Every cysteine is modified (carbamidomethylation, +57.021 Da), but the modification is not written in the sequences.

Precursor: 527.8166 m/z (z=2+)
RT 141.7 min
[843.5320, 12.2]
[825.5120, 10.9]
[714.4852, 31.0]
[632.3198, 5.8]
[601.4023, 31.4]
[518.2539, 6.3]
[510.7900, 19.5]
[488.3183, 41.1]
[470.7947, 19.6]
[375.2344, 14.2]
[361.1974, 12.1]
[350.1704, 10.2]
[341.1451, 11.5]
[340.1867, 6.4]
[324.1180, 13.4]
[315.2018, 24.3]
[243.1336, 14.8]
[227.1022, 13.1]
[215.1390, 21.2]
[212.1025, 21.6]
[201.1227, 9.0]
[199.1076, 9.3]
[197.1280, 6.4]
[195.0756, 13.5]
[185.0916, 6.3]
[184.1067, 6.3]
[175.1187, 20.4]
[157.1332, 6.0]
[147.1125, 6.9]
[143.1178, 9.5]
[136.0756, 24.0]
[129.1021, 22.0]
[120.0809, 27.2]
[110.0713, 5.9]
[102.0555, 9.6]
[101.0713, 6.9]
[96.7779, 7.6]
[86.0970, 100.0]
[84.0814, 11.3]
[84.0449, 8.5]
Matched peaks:
y1 +R: 175.12
y3 +TV: 375.23
y4 +L: 488.32
y5 +I: 601.40
y6 +L: 714.49
y7 +E: 843.53
y8^2+ +P: 470.79
b2 +NP: 212.10
b3 +E: 341.15
y7-H2O: 825.51
b2-NH3: 195.08
b3-NH3: 324.12
a2: 184.11
int(LT-H2O): 197.13
int(PE-CO): 199.11
int(TV): 201.12
int(LT): 215.14
int(PE): 227.10
int(EL): 243.13
int(PEL): 340.19
imm(E-H2O): 84.04
imm(L/I): 86.10
imm(E): 102.06
Sequences that fit:
- NPELILTVR | 99%
Calculated mass: 1053.6182 Da; Mass error: +0.4 ppm; Backbone bonds with an ion: 7 of 8; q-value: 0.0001; Precursor neutral mass: 1053.619 Da; Order not shown by the fragments: T7-V8

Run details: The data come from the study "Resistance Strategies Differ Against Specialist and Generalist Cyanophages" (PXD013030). Recorded for this sample: organism: Synechococcus; treatment: cyanophage infection. Proteolytic enzyme: trypsin. MS2 spectra: HCD, acquired on Q Exactive.